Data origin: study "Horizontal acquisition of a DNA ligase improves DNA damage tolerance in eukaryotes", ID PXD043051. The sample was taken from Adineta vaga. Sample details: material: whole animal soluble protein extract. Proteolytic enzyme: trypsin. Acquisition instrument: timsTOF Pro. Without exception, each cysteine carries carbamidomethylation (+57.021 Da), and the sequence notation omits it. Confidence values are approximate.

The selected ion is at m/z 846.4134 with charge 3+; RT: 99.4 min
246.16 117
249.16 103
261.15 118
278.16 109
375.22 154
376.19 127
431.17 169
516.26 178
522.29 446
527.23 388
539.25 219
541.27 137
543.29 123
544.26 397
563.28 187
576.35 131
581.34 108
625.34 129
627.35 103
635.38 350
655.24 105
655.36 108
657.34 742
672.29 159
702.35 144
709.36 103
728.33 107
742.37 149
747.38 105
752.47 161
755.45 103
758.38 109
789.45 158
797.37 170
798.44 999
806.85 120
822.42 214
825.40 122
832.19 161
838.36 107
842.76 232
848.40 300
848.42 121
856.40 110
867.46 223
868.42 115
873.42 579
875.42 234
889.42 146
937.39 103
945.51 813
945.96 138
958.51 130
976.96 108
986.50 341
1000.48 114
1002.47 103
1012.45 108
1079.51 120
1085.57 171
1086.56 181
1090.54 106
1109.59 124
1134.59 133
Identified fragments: y3+ (375.22), y4+ (522.29), y5+ (635.38), y6+ (798.44), y7+ (945.51), b4+ (431.17), b5+ (544.26), b6+ (657.34), b7+ (758.38), b8+ (873.42), b9+ (986.50), b10+ (1085.57), b5-NH3+ (527.23), a5+ (516.26), a9+ (958.51), int. LFD (376.19), int. YLFD (539.25), b10+ isotope (1086.56)
Candidates, best first: {"MGNQLLTDLVDDNYFYLFDLK": 0.99}
Formula: C117H173N25O36S | Monoisotopic mass: 2536.2196 Da | Mass error: -0.5 ppm | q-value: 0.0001